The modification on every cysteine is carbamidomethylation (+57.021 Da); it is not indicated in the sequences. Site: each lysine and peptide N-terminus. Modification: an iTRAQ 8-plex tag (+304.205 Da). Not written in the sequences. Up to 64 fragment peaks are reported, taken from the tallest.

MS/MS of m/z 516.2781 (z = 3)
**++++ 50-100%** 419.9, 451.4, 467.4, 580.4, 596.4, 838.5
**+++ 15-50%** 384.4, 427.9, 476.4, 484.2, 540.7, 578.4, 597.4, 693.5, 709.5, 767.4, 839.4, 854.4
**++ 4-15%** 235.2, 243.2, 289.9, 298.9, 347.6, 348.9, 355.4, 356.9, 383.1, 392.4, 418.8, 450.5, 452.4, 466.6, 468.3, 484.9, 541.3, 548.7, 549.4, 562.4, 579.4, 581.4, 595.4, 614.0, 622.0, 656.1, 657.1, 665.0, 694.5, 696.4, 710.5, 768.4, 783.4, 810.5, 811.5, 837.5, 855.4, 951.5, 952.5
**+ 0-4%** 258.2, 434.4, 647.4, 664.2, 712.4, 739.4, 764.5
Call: M[Dioxidation]QLEEEK
Chance of being right: 90%
Not ruled out: none
Mods: dioxidation on M1 | Theoretical neutral mass: 1545.8170 Da | Measured neutral mass: 1545.812 Da
Fragment matches: 838.5 [b4 or y4], 596.4 [b2], 419.9 [y4^2+ or b4^2+], 580.4 [y2], 451.4 [y1], 476.4 [y5^2+], 709.5 [y3], 578.4 [b2-18], 484.2 [b5^2+], 540.7 [y6^2+], 597.4 [b2 M+1], 355.4 [y3^2+ or b3^2+], 951.5 [y5], 581.4 [y2 M+1], 548.7 [b6^2+], 562.4 [y2-18], 710.5 [y3 M+1], 452.4 [y1 M+1], 952.5 [y5 M+1], 434.4 [y1-17]

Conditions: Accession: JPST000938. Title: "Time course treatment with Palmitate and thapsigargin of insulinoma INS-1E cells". The sample analysed here came from Rattus rattus. The peptides come from proteins digested with trypsin. The mass spectrometer used was LTQ Orbitrap Velos, with CID as the fragmentation method. Fragment tolerance: 0.5 m/z.